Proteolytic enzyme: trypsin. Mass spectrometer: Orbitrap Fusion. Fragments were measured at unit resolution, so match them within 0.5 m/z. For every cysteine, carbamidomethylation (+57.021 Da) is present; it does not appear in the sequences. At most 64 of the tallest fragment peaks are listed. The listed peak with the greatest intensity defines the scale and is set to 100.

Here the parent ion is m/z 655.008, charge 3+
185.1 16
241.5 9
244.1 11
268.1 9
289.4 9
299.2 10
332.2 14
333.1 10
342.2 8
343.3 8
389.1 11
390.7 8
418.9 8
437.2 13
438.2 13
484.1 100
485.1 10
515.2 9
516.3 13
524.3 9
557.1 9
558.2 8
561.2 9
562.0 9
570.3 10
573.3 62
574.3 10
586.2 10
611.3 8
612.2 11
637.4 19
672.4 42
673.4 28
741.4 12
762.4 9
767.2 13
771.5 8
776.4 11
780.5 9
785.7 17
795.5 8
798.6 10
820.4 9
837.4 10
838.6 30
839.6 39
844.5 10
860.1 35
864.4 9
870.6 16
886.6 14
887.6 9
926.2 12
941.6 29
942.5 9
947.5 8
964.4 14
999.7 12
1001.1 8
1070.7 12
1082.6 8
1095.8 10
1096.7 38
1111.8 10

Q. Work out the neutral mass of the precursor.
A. 1962.002 Da, found by subtracting 1.00728 from the m/z and multiplying the difference by 3.

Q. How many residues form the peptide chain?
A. It contains 18 residues.

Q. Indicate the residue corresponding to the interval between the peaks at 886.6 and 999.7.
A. Gap of 113.1 observed, consistent with residue mass 113.1 for leucine or isoleucine (L/I).

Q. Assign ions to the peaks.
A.
  289.4 y3 +GGR
  516.3 y5 +NI
  573.3 y6 +G
  672.4 y7 +V
  785.7 y8 +L
  886.6 y9 +T
  999.7 y10 +L
  1070.7 y11 +A
  860.1 y16++
  244.1 b2 +NE
  780.5 b6
  390.7 b6++
  964.4 b8 +LA
  947.5 b8-NH3
  574.3 y6 iso1
  887.6 y9 iso1

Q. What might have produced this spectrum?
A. NETFQCLALTLVGNIGGR, 99%

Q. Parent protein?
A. AP-2 complex subunit alpha-1 (ALPHA-ADR, Q8LPL6), residues 118 to 135; number of other genes with the same peptide: 8.